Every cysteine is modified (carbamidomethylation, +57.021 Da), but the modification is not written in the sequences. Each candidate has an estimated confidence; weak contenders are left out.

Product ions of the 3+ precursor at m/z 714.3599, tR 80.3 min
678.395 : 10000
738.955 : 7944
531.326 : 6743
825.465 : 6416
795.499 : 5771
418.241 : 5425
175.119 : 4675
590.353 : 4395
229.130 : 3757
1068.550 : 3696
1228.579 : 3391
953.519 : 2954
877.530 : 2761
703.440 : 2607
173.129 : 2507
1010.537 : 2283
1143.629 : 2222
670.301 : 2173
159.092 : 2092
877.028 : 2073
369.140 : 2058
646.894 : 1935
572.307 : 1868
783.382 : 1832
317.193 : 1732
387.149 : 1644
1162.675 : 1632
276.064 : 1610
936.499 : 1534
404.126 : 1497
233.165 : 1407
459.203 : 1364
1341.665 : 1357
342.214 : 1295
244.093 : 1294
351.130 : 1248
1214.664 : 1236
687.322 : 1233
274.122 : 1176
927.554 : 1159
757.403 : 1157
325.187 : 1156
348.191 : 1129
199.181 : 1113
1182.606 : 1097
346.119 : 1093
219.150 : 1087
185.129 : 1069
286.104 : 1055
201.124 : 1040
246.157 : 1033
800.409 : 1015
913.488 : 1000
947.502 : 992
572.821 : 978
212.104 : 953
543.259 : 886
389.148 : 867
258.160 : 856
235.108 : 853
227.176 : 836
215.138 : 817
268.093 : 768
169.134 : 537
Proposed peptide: GK[+43.0058]LCGGALLCDQFFITAAR
Chance of being right: 80%
Not ruled out: [+43.0058]-GKLCGGALLCDQFFITAAR - 10%
The peaks do not settle the modification site.
Observed mass: 2140.058 Da
Peaks accounted for (top candidate):
y1: 175.119
internal AL: 185.129
internal LL-CO: 199.181
b2-NH3: 212.104
internal IT: 215.138
internal LL: 227.176
b2: 229.130
internal DQ: 244.093
y2: 246.157
internal LC: 274.122
internal CD: 276.064
y3: 317.193
b3-NH3: 325.187
b3: 342.214
internal CGGA: 346.119
internal LCD: 389.148
internal CDQ: 404.126
y4: 418.241
y5: 531.326
b7-NH3: 670.301
y6: 678.395
b7: 687.322
b8-NH3: 783.382
b8: 800.409
y7: 825.465
b9: 913.488
y8-NH3: 936.499
y8: 953.519
y9: 1068.550
y10: 1228.579
y11: 1341.665

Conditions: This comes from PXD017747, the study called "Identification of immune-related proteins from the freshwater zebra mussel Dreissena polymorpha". The sample under study is from Dreissena polymorpha. The enzyme used for digestion was trypsin. Source instrument: Q Exactive HF.